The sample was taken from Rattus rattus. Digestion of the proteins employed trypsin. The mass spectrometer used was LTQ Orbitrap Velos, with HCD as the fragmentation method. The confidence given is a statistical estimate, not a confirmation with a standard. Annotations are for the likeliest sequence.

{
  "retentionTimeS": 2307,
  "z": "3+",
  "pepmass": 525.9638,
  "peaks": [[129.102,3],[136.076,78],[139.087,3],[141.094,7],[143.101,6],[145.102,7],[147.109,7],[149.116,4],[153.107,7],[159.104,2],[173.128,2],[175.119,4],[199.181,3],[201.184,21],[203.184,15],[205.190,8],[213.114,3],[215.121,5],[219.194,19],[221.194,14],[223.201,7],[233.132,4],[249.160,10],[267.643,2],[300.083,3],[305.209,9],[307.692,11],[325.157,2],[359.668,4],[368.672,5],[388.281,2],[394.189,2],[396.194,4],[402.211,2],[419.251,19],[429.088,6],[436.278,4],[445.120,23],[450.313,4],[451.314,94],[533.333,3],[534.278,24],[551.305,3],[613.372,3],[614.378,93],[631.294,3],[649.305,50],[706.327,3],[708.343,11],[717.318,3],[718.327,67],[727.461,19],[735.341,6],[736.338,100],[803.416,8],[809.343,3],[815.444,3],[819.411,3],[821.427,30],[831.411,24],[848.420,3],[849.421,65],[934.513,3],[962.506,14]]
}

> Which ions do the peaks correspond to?
136.076 = immonium Y, 305.209 = whole tag, 307.692 = y2(2+), 419.251 = b1, 451.314 = y1, 534.278 = b2, 614.378 = y2, 631.294 = b3-H2O, 649.305 = b3, 708.343 = a4, 718.327 = b4-H2O, 727.461 = y3, 736.338 = b4, 821.427 = a5, 831.411 = b5-H2O, 849.421 = b5, 934.513 = a6, 962.506 = b6

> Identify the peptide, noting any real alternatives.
{"(itraq8)-NDDSLLYK(itraq8)": "high"}

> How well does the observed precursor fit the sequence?
Calculated m/z: 525.9661; error: -4.4 ppm.

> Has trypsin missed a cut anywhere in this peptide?
Missed cleavages: none.

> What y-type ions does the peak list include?
y1, y2 and y3.